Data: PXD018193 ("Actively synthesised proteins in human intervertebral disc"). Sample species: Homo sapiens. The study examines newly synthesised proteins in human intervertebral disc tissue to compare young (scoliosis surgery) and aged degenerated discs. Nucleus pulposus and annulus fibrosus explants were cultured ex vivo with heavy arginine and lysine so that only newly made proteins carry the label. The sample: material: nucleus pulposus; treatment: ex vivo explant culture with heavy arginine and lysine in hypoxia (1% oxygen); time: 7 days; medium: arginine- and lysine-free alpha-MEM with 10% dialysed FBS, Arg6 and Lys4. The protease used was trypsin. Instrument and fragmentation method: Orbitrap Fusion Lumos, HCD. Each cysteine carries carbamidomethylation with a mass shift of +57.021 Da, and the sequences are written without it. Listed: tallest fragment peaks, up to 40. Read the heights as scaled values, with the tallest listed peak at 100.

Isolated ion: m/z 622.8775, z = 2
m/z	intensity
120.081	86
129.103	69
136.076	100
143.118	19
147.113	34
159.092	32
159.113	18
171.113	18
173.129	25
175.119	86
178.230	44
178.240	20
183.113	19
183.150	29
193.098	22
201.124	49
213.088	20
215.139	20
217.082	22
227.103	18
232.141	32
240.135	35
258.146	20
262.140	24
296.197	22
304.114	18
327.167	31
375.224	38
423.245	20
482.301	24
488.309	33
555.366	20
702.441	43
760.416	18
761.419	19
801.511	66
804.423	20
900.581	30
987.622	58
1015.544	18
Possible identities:
1) GSISVVTIILDK, probability 99%
PTMs: none
Elemental formula: C56H101N13O18
Calculated mass: 1243.7388 Da
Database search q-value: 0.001
Protein match: Cartilage intermediate layer protein 2 (CILP2, Q8IUL8)
Protein positions: 277-288
Taxon: Homo sapiens
Residues the ladder does not order: G1-I3, T7-I8
Peaks accounted for:
120.081	86	unassigned
129.103	69	y1-H2O
136.076	100	unassigned
143.118	19	unassigned
147.113	34	y1
159.092	32	unassigned
159.113	18	unassigned
171.113	18	unassigned
173.129	25	unassigned
175.119	86	unassigned
178.230	44	unassigned
178.240	20	unassigned
183.113	19	unassigned
183.150	29	unassigned
193.098	22	unassigned
201.124	49	unassigned
213.088	20	unassigned
215.139	20	unassigned
217.082	22	unassigned
227.103	18	unassigned
232.141	32	unassigned
240.135	35	b3-H2O
258.146	20	b3
262.140	24	y2
296.197	22	unassigned
304.114	18	unassigned
327.167	31	b4-H2O
375.224	38	y3
423.245	20	unassigned
482.301	24	unassigned
488.309	33	y4
555.366	20	unassigned
702.441	43	y6
760.416	18	unassigned
761.419	19	unassigned
801.511	66	y7
804.423	20	unassigned
900.581	30	y8
987.622	58	unassigned
1015.544	18	unassigned